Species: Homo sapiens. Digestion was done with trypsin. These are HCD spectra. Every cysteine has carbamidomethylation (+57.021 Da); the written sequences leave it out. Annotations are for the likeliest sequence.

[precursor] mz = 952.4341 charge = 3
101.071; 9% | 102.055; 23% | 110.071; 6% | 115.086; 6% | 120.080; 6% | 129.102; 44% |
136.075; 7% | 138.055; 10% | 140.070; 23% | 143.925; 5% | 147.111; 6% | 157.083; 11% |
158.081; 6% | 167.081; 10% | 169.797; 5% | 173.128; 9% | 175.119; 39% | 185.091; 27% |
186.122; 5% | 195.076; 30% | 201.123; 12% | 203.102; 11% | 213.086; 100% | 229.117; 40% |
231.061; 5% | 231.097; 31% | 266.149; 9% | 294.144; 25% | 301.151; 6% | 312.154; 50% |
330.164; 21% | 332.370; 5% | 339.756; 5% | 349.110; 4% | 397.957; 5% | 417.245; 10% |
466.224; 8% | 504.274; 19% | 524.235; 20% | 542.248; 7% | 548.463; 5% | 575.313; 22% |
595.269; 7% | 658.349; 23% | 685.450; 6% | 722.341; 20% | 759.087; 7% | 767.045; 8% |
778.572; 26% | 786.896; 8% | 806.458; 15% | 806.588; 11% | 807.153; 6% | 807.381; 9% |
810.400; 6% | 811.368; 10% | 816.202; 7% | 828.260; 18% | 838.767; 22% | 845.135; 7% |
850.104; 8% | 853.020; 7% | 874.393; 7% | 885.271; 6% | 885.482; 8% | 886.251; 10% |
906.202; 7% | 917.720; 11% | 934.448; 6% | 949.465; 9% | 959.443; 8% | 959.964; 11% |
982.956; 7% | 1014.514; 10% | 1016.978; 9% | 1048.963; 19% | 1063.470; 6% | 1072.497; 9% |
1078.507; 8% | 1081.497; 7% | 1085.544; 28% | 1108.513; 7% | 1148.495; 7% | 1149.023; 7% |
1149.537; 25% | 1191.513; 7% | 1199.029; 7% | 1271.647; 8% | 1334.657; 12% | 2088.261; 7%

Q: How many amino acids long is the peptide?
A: It has 26 residues.

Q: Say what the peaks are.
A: 175.119 [y1 +R], 417.245 [y3 +LE], 504.274 [y4 +S], 575.313 [y5 +A], 722.341 [y6 +M[Oxidation]], 949.465 [y8 +NI], 1078.507 [y9 +E], 1149.537 [y10 +A], 1334.657 [y12 +GK], 1048.963 [y19++], 1148.495 [y21++ +AQ], 1199.029 [y22++ +T], 231.097 [b2 +ET], 330.164 [b3 +V], 874.393 [b8], 658.349 [y6-CH4SO], 466.224 [y8-H2O++], 1014.514 [y9-CH4SO], 1085.544 [y10-CH4SO], 810.400 [y15-NH3++], 982.956 [y18-NH3++], 213.086 [b2-H2O], 312.154 [b3-H2O], 542.248 [b5-H2O], 102.055 [a1], 203.102 [a2], 101.071 [immonium Q]

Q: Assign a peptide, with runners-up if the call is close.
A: ETVETAQDDETSSQGKAENIM[Oxidation]ASLER (very strong, 99%)